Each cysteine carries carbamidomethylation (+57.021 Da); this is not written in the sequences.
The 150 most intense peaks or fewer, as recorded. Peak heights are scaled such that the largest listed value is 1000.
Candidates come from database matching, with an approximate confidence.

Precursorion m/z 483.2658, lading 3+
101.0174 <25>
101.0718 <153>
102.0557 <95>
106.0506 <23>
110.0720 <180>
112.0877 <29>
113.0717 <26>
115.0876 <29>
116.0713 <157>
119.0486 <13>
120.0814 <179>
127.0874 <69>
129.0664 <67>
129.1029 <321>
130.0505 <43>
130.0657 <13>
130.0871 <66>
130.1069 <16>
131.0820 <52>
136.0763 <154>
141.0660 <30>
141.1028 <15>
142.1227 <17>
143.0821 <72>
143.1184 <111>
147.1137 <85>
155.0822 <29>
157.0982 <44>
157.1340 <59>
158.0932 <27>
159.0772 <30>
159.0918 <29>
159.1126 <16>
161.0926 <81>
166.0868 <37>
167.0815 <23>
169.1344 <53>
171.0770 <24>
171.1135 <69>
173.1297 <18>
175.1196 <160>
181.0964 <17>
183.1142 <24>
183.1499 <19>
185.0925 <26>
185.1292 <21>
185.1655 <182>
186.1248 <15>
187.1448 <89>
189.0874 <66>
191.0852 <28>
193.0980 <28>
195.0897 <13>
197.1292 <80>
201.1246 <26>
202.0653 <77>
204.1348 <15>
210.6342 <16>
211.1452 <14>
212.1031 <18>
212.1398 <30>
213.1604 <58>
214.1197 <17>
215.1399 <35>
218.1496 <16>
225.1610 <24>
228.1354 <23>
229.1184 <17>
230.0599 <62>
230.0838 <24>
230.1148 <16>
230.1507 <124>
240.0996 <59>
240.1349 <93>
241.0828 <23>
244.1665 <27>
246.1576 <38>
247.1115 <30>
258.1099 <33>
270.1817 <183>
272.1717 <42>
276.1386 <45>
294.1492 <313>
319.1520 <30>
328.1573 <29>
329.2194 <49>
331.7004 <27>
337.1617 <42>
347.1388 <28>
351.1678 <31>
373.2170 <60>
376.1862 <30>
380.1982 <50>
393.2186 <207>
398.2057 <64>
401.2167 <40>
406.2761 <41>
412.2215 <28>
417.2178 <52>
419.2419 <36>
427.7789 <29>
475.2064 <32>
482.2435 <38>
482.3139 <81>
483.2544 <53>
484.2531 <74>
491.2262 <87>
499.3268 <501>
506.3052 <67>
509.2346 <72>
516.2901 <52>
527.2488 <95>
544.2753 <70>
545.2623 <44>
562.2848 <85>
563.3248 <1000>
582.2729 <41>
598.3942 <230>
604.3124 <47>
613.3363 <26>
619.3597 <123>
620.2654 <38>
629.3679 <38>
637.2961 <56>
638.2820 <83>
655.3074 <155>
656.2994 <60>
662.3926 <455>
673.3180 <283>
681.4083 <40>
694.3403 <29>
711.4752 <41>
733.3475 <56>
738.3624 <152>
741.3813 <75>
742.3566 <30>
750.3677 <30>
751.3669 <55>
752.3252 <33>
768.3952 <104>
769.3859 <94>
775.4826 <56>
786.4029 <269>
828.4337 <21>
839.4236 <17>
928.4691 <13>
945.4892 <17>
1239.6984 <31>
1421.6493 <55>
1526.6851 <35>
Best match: EKGTEQLVGLVM[Oxidation]K
Confidence in the match: very high, 99%
Formula: C62H110N16O21S
Error: +0.2 ppm
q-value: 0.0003
Precursor neutral mass: 1446.776 Da
Peak annotations:
101.07	Imm-Q
102.06	a1
129.10	y1-H2O
130.09	y1-NH3
147.11	y1
230.15	a2
240.13	b2-H2O
270.18	LVG internal
276.14	y2-H2O
294.15	y2
328.16	b6-H2O^2
329.22	y3-CH4SO
331.70	y6^2
337.16	b6^2
393.22	y3
398.21	b4-H2O
417.22	GLVM[Oxidation] internal
499.33	y5-CH4SO
506.31	y4
527.25	b5-H2O
545.26	b5
563.32	y5
598.39	y6-CH4SO
655.31	b6-H2O
662.39	y6
673.32	b6
711.48	y7-CH4SO
768.40	b7-H2O
775.48	y7
786.40	b7

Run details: Sample species: Enterobacter cloacae. Sample details: strain: ATCC 23355; material: cell lysate; extract: streptavidin enrichment of click-labelled proteins. Digestion enzyme: trypsin. Run on Q Exactive Plus. Charge deconvolution was applied to those fragments whose charge was readable.